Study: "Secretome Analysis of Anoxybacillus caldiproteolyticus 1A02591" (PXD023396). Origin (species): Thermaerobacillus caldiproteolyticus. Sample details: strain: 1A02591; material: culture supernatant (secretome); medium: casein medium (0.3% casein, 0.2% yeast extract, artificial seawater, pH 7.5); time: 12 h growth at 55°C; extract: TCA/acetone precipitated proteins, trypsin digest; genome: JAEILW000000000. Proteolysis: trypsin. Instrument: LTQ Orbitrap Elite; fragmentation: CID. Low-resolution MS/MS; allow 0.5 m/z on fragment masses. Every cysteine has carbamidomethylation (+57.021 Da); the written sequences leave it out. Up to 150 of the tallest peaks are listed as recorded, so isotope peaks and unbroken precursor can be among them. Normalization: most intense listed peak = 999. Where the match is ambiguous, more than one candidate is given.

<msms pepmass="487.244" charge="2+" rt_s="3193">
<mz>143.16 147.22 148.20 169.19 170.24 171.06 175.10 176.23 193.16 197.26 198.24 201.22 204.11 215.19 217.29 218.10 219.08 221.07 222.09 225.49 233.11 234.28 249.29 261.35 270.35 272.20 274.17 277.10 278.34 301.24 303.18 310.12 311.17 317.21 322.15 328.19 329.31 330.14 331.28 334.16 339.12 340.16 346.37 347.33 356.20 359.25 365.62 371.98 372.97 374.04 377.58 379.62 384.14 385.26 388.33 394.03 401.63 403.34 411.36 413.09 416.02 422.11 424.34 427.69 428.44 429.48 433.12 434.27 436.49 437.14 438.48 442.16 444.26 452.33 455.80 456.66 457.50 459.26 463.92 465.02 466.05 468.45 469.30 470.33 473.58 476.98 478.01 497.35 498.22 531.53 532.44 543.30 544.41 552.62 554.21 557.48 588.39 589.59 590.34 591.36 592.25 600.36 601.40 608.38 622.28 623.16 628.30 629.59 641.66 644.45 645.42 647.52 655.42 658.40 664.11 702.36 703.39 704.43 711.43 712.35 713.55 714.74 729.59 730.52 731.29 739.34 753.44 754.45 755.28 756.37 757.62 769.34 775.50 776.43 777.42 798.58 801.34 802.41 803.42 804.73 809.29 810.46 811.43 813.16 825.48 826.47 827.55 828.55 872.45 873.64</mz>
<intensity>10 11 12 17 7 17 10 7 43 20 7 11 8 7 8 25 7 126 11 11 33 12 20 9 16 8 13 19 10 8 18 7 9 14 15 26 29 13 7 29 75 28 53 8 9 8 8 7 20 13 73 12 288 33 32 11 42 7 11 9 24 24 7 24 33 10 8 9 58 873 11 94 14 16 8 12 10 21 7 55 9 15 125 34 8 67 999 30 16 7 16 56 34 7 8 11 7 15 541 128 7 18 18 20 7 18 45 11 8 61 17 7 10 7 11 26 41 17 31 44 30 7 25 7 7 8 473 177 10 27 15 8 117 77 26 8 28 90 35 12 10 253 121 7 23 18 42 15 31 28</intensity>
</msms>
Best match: YGYLMQAK
Est. probability: 99%
Molecular formula: C45H68N10O12S; Taxon: Thermaerobacillus caldiproteolyticus; Observed mass: 972.473 Da
Matched peaks:
193.16,a2
218.10,y2
221.07,b2
328.19,y3-H2O
346.37,y3
384.14,b3
385.26,b3 isotope
459.26,y4-H2O
469.30,a4
478.01,prec-H2O^2
497.35,b4
590.34,y5
591.36,y5 isotope
628.30,b5
753.44,y6
754.45,y6 isotope
756.37,b6
810.46,y7
811.43,y7 isotope